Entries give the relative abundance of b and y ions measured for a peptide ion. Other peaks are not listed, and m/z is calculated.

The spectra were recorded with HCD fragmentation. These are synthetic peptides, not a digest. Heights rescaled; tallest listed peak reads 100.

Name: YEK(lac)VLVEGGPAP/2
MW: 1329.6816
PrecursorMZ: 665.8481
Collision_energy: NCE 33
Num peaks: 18
116.07 100 y1
187.11 15 y2
284.16 20 y3
293.11 7 b2
341.18 5 y4
398.20 4 y5
402.73 5 b6(2+)
467.25 9 b7(2+)
493.23 80 b3
495.76 10 b8(2+)
527.25 8 y6
592.30 38 b4
626.31 2 y7
705.38 41 b5
804.45 20 b6
933.49 4 b7
990.51 2 b8
1047.54 20 b9

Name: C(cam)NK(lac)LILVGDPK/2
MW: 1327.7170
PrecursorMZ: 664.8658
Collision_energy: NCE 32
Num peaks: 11
147.11 18 y1
244.17 100 y2
258.14 13 y5(2+)
359.19 8 y3
416.21 19 y4
475.20 2 b3
515.28 19 y5
628.37 27 y6
741.45 24 y7
854.53 14 y8
1054.65 14 y9

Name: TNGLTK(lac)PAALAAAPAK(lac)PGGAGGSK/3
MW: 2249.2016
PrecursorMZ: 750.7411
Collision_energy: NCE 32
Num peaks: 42
147.11 12 y1
216.10 8 b2
234.14 2 y2
273.12 7 b3
291.17 2 y3
315.66 6 y8(2+)
348.19 3 y4
386.20 5 b4
392.71 4 b7(2+)
415.72 2 y9(2+)
419.22 2 y5
428.23 9 b8(2+)
463.75 26 b9(2+)
476.25 5 y6
487.25 3 b5
499.77 41 y11(2+)
520.29 20 b10(2+)
533.27 2 y7
535.29 5 y12(2+)
555.81 7 b11(2+)
591.33 4 b12(2+)
606.32 1 y14(2+)
626.85 1 b13(2+)
630.32 100 y8
687.37 13 b6
782.43 1 y18(2+)
830.44 15 y9
855.46 6 b8
882.49 4 y19(2+)
901.47 8 y10
926.49 33 b9
980.53 6 b21(2+)
989.55 1 y21(2+)
998.53 94 y11
1039.58 11 b10
1069.56 13 y12
1110.62 4 b11
1140.60 5 y13
1181.65 2 b12
1211.64 2 y14
1252.69 1 b13
1324.72 1 y15

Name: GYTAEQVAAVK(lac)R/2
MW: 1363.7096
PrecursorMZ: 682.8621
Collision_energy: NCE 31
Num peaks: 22
175.12 29 y1
221.09 27 b2
322.14 23 b3
375.24 22 y2
393.18 6 b4
422.26 1 y7(2+)
474.30 20 y3
522.22 9 b5
522.30 2 y9(2+)
545.34 38 y4
572.82 2 y10(2+)
616.38 100 y5
650.28 1 b6
654.35 1 y11(2+)
715.45 72 y6
749.35 5 b7
820.38 4 b8
843.50 56 y7
891.42 4 b9
972.55 56 y8
1043.58 28 y9
1144.63 8 y10

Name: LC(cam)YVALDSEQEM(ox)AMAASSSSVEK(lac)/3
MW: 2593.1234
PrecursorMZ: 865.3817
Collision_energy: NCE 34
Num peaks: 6
110.07 12 y1(2+)
937.89 24 y17(2+)
994.43 16 y18(2+)
1029.95 54 y19(2+)
1079.48 31 y20(2+)
1161.01 100 y21(2+)

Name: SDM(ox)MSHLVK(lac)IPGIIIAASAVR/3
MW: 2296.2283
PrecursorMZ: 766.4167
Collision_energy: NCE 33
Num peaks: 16
175.12 100 y1
432.26 8 y4
503.29 21 y5
534.33 12 y11(2+)
559.25 16 b9(2+)
574.33 49 y6
687.41 50 y7
705.23 6 b6
800.50 50 y8
818.32 10 b7
917.39 41 b8
970.60 14 y10
1067.66 89 y11
1117.50 38 b9
1230.59 38 b10
1384.66 11 b12

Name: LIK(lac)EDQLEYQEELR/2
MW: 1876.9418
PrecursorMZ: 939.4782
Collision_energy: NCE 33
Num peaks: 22
175.12 34 y1
227.18 14 b2
288.20 32 y2
417.25 21 y3
427.29 51 b3
540.27 1 y8(2+)
546.29 26 y4
556.33 8 b4
671.36 5 b5
674.35 34 y5
799.42 5 b6
826.39 4 y12(2+)
837.41 84 y6
912.50 2 b7
966.45 99 y7
1041.55 1 b8
1079.54 73 y8
1204.61 1 b9
1207.60 51 y9
1322.62 100 y10
1451.66 100 y11
1651.78 44 y12

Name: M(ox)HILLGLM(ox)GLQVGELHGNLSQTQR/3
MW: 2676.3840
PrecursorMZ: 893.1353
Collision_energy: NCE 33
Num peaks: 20
175.12 75 y1
285.10 100 b2
398.19 73 b3
511.27 39 b4
520.77 14 y9(2+)
619.32 30 y5
719.87 18 y13(2+)
732.40 14 y6
840.44 20 y15(2+)
903.46 65 y8
1027.53 18 y19(2+)
1040.52 69 y9
1073.56 14 b20(2+)
1084.07 16 y20(2+)
1140.61 21 y21(2+)
1153.61 38 y10
1339.67 67 y12
1438.74 23 y13
1566.80 17 y14
1736.90 14 y16

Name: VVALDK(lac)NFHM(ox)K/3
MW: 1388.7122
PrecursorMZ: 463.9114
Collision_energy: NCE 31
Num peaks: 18
147.11 78 y1
199.14 57 b2
270.18 37 b3
294.15 42 y2
431.21 32 y3
446.72 23 y6(2+)
498.29 2 b5
504.23 86 y7(2+)
560.78 36 y8(2+)
578.28 10 y4
596.29 100 y9(2+)
645.83 6 y10(2+)
692.32 18 y5
698.41 11 b6
812.45 17 b7
892.43 23 y6
1007.46 44 y7
1120.55 11 y8

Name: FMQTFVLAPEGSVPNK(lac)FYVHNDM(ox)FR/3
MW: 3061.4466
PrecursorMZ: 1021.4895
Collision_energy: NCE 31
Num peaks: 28
279.12 10 b2
407.17 18 b3
418.18 1 y6(2+)
469.22 19 y3
508.22 9 b4
549.25 15 y8(2+)
584.25 6 y4
698.29 46 y5
754.36 13 b6
828.39 45 y12(2+)
835.35 35 y6
867.44 4 b7
877.92 10 y13(2+)
934.42 8 y7
938.48 9 b8
949.95 10 y15(2+)
1035.53 8 b9
1062.99 100 y17(2+)
1097.48 14 y8
1098.51 61 y18(2+)
1155.05 17 y19(2+)
1221.60 2 b11
1244.55 12 y9
1297.62 24 b22(2+)
1444.67 6 y10
1444.67 6 b24(2+)
1655.76 27 y12
1841.86 2 y14

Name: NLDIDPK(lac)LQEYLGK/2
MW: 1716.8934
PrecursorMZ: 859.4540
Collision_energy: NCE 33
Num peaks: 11
147.11 28 y1
204.13 18 y2
228.13 100 b2
317.22 6 y3
343.16 38 b3
574.32 17 y9(2+)
737.38 9 y6
850.47 11 y7
1147.64 50 y9
1262.66 24 y10
1490.77 20 y12

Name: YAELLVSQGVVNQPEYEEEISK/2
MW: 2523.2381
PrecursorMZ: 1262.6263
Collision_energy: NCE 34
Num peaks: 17
147.11 7 y1
234.14 18 y2
235.11 35 b2
347.23 12 y3
364.15 78 b3
476.27 12 y4
477.23 50 b4
590.32 24 b5
605.31 10 y5
689.39 13 b6
734.36 20 y6
897.42 17 y7
1123.52 100 y9
1365.62 24 y11
1464.69 19 y12
1620.78 22 y14
1835.87 20 y16